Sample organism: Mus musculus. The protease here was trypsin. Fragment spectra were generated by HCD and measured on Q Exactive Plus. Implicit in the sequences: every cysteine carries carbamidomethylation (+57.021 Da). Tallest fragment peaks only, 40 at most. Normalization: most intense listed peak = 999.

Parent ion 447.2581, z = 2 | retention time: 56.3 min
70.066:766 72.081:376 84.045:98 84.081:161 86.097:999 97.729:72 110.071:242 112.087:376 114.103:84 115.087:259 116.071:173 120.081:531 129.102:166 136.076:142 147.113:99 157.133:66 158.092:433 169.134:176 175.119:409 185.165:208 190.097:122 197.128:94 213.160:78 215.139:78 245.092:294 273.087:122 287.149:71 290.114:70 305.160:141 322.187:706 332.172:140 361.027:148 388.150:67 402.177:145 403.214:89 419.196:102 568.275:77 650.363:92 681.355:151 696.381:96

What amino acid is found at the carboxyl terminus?
Arginine, written R.

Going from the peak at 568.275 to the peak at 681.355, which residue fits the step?
The residue matching the gap of 113.080 is leucine or isoleucine (L/I), residue mass 113.084.

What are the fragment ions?
175.12 -> y1, 568.28 -> y4, 681.36 -> y5, 213.16 -> b2, 158.09 -> y1-17, 332.17 -> y5-18(2+), 185.17 -> a2, 72.08 -> immonium V, 84.05 -> immonium E-18, 86.10 -> immonium L/I, 112.09 -> immonium R-17, 136.08 -> immonium Y

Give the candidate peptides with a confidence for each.
LVLYETR
Assignment confidence: highly likely, 85%

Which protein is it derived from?
Polyphosphoinositide phosphatase (Fig4, Q91WF7), residues 15 to 21.

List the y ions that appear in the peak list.
y1, y4 and y5.